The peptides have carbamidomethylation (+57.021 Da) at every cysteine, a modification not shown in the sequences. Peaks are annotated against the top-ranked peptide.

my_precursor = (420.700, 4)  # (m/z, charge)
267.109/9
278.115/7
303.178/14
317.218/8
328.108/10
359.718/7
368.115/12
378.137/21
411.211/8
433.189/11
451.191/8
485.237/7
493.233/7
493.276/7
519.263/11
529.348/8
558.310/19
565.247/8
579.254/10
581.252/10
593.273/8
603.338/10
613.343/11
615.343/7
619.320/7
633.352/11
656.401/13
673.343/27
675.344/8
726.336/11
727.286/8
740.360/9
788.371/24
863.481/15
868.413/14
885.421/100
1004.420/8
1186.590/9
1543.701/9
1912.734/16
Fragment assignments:
  558.310 y4
  673.343 y5
  788.371 y6
  885.421 y7
  579.254 b5-H2O
Interpretation: TQEHTPTPDDHVFR
P(correct): 90%
Other contenders: none
Modified residues: none
Calculated monoisotopic mass: 1678.7699 Da
Explained intensity: 34%
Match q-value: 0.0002
Protein: Inactive carboxypeptidase-like protein X2 (CPXM2, Q8N436)
Protein positions: 536-549
Taxon: Homo sapiens
Precursor neutral mass: 1678.771 Da

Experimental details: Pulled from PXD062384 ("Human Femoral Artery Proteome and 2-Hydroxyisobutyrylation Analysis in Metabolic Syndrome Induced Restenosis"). The material is from Homo sapiens. Digest: trypsin. Spectra from timsTOF Pro. Note that fragments of known charge are reported as if singly charged.